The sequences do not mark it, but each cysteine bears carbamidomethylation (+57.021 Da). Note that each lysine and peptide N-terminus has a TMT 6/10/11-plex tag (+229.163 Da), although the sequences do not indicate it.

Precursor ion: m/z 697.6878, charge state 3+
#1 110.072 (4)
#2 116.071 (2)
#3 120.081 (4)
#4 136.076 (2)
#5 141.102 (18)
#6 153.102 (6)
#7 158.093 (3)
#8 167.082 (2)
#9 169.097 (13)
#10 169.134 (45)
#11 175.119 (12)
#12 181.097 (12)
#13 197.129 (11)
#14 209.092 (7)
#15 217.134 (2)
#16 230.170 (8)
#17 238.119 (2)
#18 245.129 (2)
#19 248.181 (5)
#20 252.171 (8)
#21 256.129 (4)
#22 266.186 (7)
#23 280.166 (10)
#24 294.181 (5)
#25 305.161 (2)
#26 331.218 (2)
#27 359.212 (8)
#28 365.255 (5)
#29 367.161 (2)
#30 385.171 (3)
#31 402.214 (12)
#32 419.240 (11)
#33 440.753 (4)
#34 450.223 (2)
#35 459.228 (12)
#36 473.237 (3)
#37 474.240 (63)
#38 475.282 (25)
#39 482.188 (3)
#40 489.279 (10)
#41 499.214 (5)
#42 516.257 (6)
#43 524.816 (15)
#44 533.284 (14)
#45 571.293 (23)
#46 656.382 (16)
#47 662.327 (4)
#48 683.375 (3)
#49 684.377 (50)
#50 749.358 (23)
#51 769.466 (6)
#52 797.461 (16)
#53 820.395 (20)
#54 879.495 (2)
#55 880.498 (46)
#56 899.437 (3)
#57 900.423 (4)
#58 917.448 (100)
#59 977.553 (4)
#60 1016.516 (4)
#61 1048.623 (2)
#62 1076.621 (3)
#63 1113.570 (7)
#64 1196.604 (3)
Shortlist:
1) EDPLLT(+79.97)PVPASENPFR (99%)
Modifications: phosphorylation on T6
Calculated mass: 2090.0288 Da
Precursor mass error: +6.1 ppm
Intensity explained: 81%
Bond coverage: 14 of 15
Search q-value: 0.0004
Neutral mass: 2090.042 Da
Order taken from the database: P14-F15
Annotation:
  120.081 immonium F
  141.102 internal PA-CO
  158.093 y1-NH3
  169.097 internal PA
  169.134 internal PV-CO
  175.119 y1
  197.129 internal PV
  217.134 internal PF-CO
  230.170 cleaved tag
  238.119 internal PAS-H2O
  245.129 internal PF
  256.129 internal PAS
  294.181 internal PVP
  305.161 y2-NH3
  331.218 a1
  359.212 b1
  385.171 internal PASE
  402.214 y3-NH3
  419.240 y3
  450.223 y8-H2O^2+
  459.228 y8^2+
  474.240 b2
  499.214 internal PASEN
  516.257 y4-NH3
  533.284 y4
  571.293 b3
  656.382 a4
  662.327 y5
  684.377 b4
  749.358 y6
  769.466 a5
  797.461 b5
  820.395 y7
  880.498 b6-H3PO4
  899.437 y8-H2O
  900.423 y8-NH3
  917.448 y8
  977.553 b7-H3PO4
  1016.516 y9
  1076.621 b8-H3PO4
  1113.570 y10
  1196.604 y11-H3PO4

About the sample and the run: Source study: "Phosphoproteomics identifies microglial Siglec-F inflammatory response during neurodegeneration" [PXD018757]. Organism of origin: Mus musculus. Sample conditions: method: TMT labelled, phosphopeptide enrichment, LC-MS/MS. Digestion: trypsin. Peptides were fragmented with HCD.